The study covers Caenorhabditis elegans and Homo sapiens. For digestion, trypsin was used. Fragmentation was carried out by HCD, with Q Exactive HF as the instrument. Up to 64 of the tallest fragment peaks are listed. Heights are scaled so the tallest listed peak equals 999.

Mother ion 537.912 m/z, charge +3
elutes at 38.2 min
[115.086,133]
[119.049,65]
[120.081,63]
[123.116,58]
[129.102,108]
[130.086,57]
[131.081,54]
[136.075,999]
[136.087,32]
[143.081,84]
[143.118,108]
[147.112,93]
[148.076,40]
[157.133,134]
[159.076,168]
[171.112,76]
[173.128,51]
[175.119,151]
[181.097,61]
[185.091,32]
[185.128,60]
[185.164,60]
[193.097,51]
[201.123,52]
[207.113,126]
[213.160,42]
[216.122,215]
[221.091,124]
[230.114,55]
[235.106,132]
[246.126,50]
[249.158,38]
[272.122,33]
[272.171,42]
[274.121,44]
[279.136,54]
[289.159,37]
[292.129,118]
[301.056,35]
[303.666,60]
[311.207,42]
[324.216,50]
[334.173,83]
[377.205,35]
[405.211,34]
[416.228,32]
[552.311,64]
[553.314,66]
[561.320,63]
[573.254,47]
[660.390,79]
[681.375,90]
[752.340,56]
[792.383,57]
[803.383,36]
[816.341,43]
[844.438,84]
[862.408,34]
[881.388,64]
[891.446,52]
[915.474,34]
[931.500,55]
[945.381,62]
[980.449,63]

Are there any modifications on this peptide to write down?
Yes, list oxidation on M11.

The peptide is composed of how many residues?
Residues: 13.

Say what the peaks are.
* 136.075 = imm(Y)
* 175.119 = y1
* 193.097 = a2
* 221.091 = b2
* 289.159 = y2
* 334.173 = b3
* 405.211 = int GIYA
* 573.254 = y4
* 752.340 = y6-CH4SO
* 816.341 = y6
* 881.388 = y7-CH4SO
* 945.381 = y7
* 980.449 = y8-CH4SO

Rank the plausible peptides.
YGIYAVENEHM[Oxidation]NR - 0.99